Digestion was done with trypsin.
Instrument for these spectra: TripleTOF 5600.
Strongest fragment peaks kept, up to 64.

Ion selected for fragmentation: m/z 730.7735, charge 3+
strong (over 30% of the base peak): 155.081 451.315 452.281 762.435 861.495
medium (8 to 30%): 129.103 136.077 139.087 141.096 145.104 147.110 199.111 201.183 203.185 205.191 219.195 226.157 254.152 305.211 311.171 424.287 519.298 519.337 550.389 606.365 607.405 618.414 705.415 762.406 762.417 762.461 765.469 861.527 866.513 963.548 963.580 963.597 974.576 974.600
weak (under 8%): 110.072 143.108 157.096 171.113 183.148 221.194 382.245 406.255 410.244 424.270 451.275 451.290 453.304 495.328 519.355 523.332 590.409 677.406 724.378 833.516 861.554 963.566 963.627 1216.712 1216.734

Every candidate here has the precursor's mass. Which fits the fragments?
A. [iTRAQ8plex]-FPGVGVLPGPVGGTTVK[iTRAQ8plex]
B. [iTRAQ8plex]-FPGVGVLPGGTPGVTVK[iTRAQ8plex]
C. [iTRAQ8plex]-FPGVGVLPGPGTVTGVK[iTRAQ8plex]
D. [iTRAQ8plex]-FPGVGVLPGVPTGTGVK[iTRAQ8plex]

The answer is D. A count of matched b and y ions gives 10 for A, 9 for B, 10 for C and 13 for D.

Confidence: 99%
Ions assigned: 451.315: y(1); 550.389: y(2); 607.405: y(3); 765.469: y(5); 866.513: y(6); 963.580: y(7); 1216.712: y(10); 452.281: b(1); 606.365: b(3); 705.415: b(4); 762.435: b(5); 861.527: b(6); 974.600: b(7); 861.495: y(16)-NH3^2; 424.287: a(1); 833.516: a(6); 155.081: int PG; 157.096: int GV; 311.171: int PGVG; 305.211: whole tag